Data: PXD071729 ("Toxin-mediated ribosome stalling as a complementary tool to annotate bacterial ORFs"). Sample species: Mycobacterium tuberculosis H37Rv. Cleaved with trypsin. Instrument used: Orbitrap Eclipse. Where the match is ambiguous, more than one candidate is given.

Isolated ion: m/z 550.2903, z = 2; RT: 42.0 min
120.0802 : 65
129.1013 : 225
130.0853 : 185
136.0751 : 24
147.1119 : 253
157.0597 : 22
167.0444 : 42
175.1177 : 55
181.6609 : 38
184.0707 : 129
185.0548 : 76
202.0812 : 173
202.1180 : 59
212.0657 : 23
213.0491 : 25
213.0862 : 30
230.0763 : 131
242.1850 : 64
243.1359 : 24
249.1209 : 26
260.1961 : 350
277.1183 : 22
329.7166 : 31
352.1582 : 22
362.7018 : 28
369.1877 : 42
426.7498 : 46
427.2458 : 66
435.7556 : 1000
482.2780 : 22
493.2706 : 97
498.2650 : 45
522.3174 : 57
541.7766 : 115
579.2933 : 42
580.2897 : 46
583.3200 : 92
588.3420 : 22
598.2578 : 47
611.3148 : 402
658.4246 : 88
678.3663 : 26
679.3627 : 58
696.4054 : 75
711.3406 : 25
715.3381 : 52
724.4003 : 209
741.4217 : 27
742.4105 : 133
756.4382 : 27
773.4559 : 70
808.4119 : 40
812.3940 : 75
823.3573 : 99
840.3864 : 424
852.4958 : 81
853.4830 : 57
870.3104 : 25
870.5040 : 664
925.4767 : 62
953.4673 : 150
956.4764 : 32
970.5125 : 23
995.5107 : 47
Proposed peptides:
1) NDPDRLELK | 0.99
Calculated monoisotopic mass: 1098.5669 Da
Bond coverage: 8 of 8
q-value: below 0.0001
Source protein: Large ribosomal subunit protein bL33B (rpmG2, P9WH95)
Location: 31-39
Protein's organism: Mycobacterium tuberculosis
Observed mass: 1098.566 Da
Fragment assignments:
147.1119  y1 +K
260.1961  y2 +L
658.4246  y5 +RLE
329.7166  y5^2
773.4559  y6 +D
870.5040  y7 +P
435.7556  y7^2
493.2706  y8^2 +D
230.0763  b2 +ND
598.2578  b5 +PDR
711.3406  b6 +L
840.3864  b7 +E
953.4673  b8 +L
129.1013  y1-H2O
130.0853  y1-NH3
242.1850  y2-H2O
852.4958  y7-H2O
853.4830  y7-NH3
426.7498  y7-H2O^2
427.2458  y7-NH3^2
212.0657  b2-H2O
213.0491  b2-NH3
823.3573  b7-NH3
202.0812  a2
812.3940  a7
925.4767  a8
541.7766  prec-NH3^2
213.0862  int(DP)
243.1359  int(LE)
369.1877  int(PDR)
611.3148  int(PDRLE)
724.4003  int(PDRLEL)